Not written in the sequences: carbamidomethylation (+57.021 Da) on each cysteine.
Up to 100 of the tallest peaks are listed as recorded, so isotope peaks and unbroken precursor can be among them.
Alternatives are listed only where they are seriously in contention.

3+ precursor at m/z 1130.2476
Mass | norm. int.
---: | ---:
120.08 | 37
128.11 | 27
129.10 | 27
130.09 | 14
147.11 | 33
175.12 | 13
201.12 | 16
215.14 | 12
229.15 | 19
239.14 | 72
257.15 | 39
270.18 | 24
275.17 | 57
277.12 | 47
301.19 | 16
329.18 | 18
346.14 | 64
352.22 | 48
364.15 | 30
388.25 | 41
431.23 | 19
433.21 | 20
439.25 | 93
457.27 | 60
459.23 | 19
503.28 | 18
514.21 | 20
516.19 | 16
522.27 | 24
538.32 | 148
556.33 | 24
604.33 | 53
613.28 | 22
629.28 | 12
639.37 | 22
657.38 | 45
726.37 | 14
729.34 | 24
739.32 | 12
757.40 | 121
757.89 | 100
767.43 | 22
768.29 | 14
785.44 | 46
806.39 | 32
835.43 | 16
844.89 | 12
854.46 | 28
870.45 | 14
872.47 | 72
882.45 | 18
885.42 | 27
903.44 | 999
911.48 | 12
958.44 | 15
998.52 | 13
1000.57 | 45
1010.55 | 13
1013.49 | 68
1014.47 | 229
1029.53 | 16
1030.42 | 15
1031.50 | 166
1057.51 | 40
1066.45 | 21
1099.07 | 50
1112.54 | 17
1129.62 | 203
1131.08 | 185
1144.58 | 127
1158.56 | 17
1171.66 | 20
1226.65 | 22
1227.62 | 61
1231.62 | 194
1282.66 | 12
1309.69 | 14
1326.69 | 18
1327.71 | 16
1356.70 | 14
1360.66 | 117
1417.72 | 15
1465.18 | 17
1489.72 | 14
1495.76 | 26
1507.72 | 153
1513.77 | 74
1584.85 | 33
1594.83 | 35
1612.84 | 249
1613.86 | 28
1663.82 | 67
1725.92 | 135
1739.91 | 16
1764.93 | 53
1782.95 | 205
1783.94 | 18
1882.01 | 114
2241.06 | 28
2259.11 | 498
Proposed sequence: [Acetyl]-ITLSVTQSKPETGEVIGVFESIQPSDTDLGAK [fairly high]
Mods: acetylation on the N-terminus | Chemical formula: C148H242N36O54 | Precursor mass error: -2.6 ppm | Intensity explained: 76% | Bonds covered: 24 of 31
Assignments:
120.08  imm(F)
128.11  a1
129.10  y1-H2O
130.09  y1-NH3
147.11  y1
201.12  y2-NH3
215.14  internal TL
229.15  a2
239.14  b2-H2O
257.15  b2
270.18  internal VIG
275.17  y3
277.12  internal FE
329.18  internal VTQ
346.14  internal FES-H2O
352.22  b3-H2O
364.15  internal FES
388.25  y4
433.21  internal GVFE
439.25  b4-H2O
457.27  b4
503.28  y5
514.21  internal PETGE
516.19  internal PSDTD
538.32  b5-H2O
556.33  b5
604.33  y6
613.28  internal PETGEV
629.28  internal PSDTDL
639.37  b6-H2O
657.38  b6
757.40  b14++
757.89  b14++ 13C
767.43  b7-H2O
785.44  b7
806.39  y8
854.46  b8-H2O
872.47  b8
885.42  y9-H2O
903.44  y9
1000.57  b9
1013.49  y10-H2O
1014.47  y10-NH3
1031.50  y10
1144.58  y11
1226.65  b11
1231.62  y12
1309.69  b12-H2O
1326.69  b25-H2O++
1360.66  y13
1489.72  y14-H2O
1495.76  b14-H2O
1507.72  y14
1513.77  b14
1584.85  a15
1594.83  b15-H2O
1612.84  b15
1613.86  b15 13C
1663.82  y16
1725.92  b16
1764.93  b17-H2O
1782.95  b17
1783.94  b17 13C
1882.01  b18

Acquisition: The sample under study is from Nicotiana benthamiana. The sample: material: leaf nuclear fractions and isolated Cajal bodies; extract: fluorescence-activated sorted nuclei and particles, crosslink reversed; method: label-free, Orbitrap Exploris 480, top20 HCD; pooled peak list. Proteolysis was carried out with trypsin. Where isotope peaks gave a fragment's charge, it was converted to its singly charged m/z.